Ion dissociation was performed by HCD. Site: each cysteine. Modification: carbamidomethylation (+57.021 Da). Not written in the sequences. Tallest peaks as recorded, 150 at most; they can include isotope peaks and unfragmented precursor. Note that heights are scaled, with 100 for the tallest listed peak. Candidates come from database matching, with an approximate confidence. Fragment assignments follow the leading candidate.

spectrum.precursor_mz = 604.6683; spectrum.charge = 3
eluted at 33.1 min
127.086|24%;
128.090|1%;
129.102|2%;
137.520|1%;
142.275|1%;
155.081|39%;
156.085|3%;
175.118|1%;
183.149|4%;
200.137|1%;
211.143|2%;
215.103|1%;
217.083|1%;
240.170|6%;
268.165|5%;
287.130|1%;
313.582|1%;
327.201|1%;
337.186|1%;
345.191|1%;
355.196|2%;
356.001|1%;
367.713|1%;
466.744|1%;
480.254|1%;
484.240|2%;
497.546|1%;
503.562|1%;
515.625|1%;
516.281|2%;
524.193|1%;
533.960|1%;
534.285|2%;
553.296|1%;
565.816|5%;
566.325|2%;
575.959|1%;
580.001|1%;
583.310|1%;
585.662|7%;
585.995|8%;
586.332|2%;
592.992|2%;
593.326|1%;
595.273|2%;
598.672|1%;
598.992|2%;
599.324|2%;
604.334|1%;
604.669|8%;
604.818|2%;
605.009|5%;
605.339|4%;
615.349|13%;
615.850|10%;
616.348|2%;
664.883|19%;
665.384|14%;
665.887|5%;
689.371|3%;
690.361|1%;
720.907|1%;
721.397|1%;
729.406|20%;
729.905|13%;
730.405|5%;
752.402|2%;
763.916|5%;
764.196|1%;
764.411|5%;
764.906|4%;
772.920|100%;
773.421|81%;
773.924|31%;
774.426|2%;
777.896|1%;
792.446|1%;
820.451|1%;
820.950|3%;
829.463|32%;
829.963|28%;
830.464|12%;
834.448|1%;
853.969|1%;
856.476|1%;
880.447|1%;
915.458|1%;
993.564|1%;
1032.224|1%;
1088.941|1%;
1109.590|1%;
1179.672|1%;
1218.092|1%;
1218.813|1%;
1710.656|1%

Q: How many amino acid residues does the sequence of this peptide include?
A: A total of 16 residues.

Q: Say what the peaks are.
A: a2 (127.086); a2 M+1 (128.090); b2 (155.081); b2 M+1 (156.085); y1 (175.118); internal-PI-CO (183.149); internal-PI (211.143); internal-SE (217.083); a3 (240.170); b3 (268.165); a4 (327.201); b4-H2O (337.186); y5++ (345.191); b4 (355.196); y7++ (466.744); b5 (484.240); y8++ (516.281); y9++ (565.816); b6 (583.310); y15+++ (585.662); y15+++ M+1 (585.995); y15+++ M+2 (586.332); precursor-NH3+++ (598.992); precursor-NH3+++ M+1 (599.324); precursor+++ (604.669); y10++ (615.349); y10++ M+1 (615.850); y10++ M+2 (616.348); y11++ (664.883); y11++ M+1 (665.384); y11++ M+2 (665.887); y5 (689.371); y12++ (729.406); y12++ M+1 (729.905); y12++ M+2 (730.405); y13-H2O++ (763.916); y13-NH3++ (764.411); y13-NH3++ M+1 (764.906); y13++ (772.920); y13++ M+1 (773.421); y13++ M+2 (773.924); y13++ M+3 (774.426); y14-H2O++ (820.451); y14-NH3++ (820.950); y14++ (829.463); y14++ M+1 (829.963); y14++ M+2 (830.464); y7-NH3 (915.458)

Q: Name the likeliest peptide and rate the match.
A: GPISEVVVVKDRETQR 0.99